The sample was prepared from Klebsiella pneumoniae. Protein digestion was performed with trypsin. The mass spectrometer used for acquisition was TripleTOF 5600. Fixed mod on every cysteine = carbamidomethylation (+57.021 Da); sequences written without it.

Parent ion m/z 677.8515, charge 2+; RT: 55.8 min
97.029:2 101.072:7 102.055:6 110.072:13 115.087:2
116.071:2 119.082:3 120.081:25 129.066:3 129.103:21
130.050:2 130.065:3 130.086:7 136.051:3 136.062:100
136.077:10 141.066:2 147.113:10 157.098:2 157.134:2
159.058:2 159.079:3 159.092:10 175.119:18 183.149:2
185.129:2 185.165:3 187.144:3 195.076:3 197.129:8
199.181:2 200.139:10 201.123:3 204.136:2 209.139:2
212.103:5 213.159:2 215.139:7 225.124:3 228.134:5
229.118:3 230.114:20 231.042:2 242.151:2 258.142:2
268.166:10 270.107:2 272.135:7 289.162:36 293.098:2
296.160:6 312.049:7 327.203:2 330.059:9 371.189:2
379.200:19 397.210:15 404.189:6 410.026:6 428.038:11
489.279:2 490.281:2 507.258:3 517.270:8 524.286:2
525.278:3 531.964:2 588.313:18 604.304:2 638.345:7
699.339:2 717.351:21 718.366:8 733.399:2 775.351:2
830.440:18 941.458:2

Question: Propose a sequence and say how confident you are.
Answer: [Gln->pyro-Glu]-QAITQLEALDNR 0.99

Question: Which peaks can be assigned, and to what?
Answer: y1 = 175.119, y2 = 289.162, y3 = 404.189, y4 = 517.270, y5 = 588.313, y6 = 717.351, y7 = 830.440, b3 = 296.160, b4 = 397.210, b6 = 638.345, y2-NH3 = 272.135, y6-H2O = 699.339, y8-NH3 = 941.458, b4-H2O = 379.200, b5-H2O = 507.258, a3 = 268.166, immonium Q = 101.072, immonium E = 102.055

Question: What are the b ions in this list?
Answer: b3, b4 and b6.

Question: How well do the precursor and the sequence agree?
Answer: -0.3 ppm, based on a calculated m/z of 677.8517.

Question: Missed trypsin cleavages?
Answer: None present.